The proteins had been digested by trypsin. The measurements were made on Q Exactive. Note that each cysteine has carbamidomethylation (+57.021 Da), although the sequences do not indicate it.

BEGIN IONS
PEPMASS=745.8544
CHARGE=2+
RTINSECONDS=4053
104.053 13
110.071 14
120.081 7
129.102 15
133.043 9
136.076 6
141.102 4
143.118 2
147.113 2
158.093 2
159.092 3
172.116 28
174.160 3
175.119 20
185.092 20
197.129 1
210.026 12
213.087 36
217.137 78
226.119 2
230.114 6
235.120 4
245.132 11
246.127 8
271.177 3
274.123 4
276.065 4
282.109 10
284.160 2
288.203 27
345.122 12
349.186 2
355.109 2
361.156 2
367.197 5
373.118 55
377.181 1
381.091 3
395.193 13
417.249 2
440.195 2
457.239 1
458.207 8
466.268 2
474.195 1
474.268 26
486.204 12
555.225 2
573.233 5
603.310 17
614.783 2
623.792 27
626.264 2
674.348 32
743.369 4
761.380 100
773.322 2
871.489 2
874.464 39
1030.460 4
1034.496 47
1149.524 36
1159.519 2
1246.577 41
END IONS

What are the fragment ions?
175.119 -> y1 +R | 288.203 -> y2 +L | 417.249 -> y3 +E | 474.268 -> y4 +G | 603.310 -> y5 +E | 674.348 -> y6 +A | 761.380 -> y7 +S | 874.464 -> y8 +L | 1034.496 -> y9 +C | 1149.524 -> y10 +D | 1246.577 -> y11 +P | 623.792 -> y11++ | 245.132 -> b2 +ML | 158.093 -> y1-NH3 | 271.177 -> y2-NH3 | 457.239 -> y4-NH3 | 743.369 -> y7-H2O | 614.783 -> y11-H2O++ | 217.137 -> a2 | 185.092 -> int. PD-CO | 213.087 -> int. PD | 246.127 -> int. CL-CO | 274.123 -> int. CL | 276.065 -> int. DC | 361.156 -> int. CLS | 373.118 -> int. PDC | 486.204 -> int. LPDC | 573.233 -> int. PDCLS | 104.053 -> immonium M | 133.043 -> immonium C(cam)

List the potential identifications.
{"MLPDCLSAEGELR": "99%"}

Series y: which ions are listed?
y1, y2, y3, y4, y5, y6, y7, y8, y9, y10 and y11.

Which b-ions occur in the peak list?
b2.

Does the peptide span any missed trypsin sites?
There are none.